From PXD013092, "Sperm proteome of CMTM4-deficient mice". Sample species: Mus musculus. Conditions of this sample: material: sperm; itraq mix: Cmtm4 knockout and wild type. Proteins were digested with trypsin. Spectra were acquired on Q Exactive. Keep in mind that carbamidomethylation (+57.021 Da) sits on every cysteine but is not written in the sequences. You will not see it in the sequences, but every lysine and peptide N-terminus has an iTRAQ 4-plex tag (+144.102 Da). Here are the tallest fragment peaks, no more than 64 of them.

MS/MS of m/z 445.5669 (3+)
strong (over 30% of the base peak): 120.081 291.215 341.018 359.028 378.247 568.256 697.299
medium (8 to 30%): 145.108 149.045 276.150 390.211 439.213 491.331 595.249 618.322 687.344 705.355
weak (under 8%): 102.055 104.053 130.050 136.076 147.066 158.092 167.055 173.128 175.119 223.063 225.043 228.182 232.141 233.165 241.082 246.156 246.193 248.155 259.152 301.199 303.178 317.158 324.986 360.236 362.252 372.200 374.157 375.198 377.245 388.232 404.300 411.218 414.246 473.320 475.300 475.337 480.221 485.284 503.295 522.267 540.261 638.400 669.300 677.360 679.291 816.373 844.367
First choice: MYEEFLSK (confidence 0.99)
Error: -3.2 ppm
Intensity explained: 62%
Bond coverage: 7 of 7
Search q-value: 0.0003
Precursor neutral mass: 1333.679 Da
Fragment annotation: 102.055 [imm(E)]; 104.053 [imm(M)]; 120.081 [imm(F)]; 136.076 [imm(Y)]; 145.108 [cleaved tag]; 248.155 [a1]; 276.150 [b1]; 291.215 [y1]; 360.236 [y2-H2O]; 378.247 [y2]; 411.218 [a2]; 439.213 [b2]; 473.320 [y3-H2O]; 491.331 [y3]; 540.261 [a3]; 568.256 [b3]; 638.400 [y4]; 669.300 [a4]; 679.291 [b4-H2O]; 697.299 [b4]; 816.373 [a5]; 844.367 [b5]